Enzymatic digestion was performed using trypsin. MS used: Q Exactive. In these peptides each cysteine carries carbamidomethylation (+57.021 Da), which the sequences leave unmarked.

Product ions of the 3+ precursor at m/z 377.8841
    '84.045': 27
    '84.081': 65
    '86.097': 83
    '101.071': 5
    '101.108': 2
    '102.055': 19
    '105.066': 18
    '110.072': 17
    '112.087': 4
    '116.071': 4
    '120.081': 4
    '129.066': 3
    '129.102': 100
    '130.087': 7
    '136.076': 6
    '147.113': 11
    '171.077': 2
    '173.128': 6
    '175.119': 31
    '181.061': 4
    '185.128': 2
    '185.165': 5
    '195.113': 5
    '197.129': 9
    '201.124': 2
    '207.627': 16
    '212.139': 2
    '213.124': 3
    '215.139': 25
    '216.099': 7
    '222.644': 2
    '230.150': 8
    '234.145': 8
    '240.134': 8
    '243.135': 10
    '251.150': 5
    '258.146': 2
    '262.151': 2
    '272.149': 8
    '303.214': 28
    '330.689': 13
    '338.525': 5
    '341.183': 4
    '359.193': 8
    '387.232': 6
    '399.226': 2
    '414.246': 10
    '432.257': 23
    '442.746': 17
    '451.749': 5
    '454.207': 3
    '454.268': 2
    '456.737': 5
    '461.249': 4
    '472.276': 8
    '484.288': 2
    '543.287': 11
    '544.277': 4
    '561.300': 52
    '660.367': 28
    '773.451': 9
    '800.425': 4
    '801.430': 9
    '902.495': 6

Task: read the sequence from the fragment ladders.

The precursor sits at m/z 377.8841 with charge 3+, so the neutral mass is 1130.630 Da.

From the C-terminus, the y series, with water plus one proton (19.018) as its origin:
y1 175.119: +156.101 = R
y2 303.214: +128.095 = K
y3 432.257: +129.043 = E
y4 561.300: +129.043 = E
y5 660.367: +99.067 = V
y6 773.451: +113.084 = L/I
y7 902.495: +129.044 = E
Final y -> MH+: 229.14 = possibly K + T (order not shown)

b series (read from the N-terminus; start 1.007, a proton):
b2 230.150: +229.143 = possibly K + T (order not shown)
b3 359.193: +129.043 = E
b4 472.276: +113.083 = L/I

Combined: [gap 229.143]ELVEEKR. These steps give only the mass of each gap. I and L are not distinguished.

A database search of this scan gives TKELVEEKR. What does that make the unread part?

229.143 = TK (calculated 229.143)
Peptide mass: 1130.630 Da (calculated).

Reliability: secure
Assigned peaks: 86.097 L/I immonium; 84.081 K-NH3 immonium; 561.300 y4; 175.119 y1; 660.367 y5; 303.214 y2; 84.045 E-H2O immonium; 215.139 internal-EL-CO; 432.257 y3; 102.055 E immonium; 442.746 y7-H2O++; 207.627 y3-H2O++; 330.689 y5++; 543.287 y4-H2O; 414.246 y3-H2O; 243.135 internal-EL; 773.451 y6; 230.150 b2; 272.149 y4-H2O++; 240.134 internal-KE-H2O; 472.276 b4; 359.193 b3; 902.495 y7; 387.232 y6++; 451.749 y7++; 112.087 R-NH3 immonium; 341.183 b3-H2O; 544.277 y4-NH3; 213.124 b2-NH3; 258.146 internal-KE; 454.268 b4-H2O; 212.139 b2-H2O; 101.108 K immonium